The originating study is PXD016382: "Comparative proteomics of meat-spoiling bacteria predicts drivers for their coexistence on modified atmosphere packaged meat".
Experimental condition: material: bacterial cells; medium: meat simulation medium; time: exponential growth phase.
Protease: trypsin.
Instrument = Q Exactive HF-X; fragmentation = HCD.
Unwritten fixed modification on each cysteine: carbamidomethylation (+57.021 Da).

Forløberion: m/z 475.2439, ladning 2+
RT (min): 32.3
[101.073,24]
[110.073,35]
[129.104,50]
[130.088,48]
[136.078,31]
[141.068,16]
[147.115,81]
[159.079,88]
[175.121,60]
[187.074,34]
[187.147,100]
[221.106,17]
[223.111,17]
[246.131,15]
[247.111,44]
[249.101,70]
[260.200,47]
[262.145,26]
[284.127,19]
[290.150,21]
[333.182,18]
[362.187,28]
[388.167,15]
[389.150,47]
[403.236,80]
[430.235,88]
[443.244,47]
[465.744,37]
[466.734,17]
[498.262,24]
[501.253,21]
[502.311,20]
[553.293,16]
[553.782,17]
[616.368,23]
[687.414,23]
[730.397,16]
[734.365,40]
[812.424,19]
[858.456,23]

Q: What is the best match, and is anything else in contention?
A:
1. M(+15.99)DANEIIK: 99%

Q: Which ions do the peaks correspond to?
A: y_1-NH3 130.088; y_1 147.115; y_2 260.200; y_5 616.368; y_6 687.414

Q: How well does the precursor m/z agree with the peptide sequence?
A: Computed m/z 475.2366, giving +15.4 ppm error.

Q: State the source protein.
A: 2,3,4,5-tetrahydropyridine-2,6-dicarboxylate N-acetyltransferase (dapD, A0AAW9JUV0, Carnobacterium maltaromaticum), residues 1 to 8; number of other genes with the same peptide: 1.

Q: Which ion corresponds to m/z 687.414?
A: m/z 687.414 is labelled y_6, which refers to the last 6 residues (ANEIIK), charge 1+.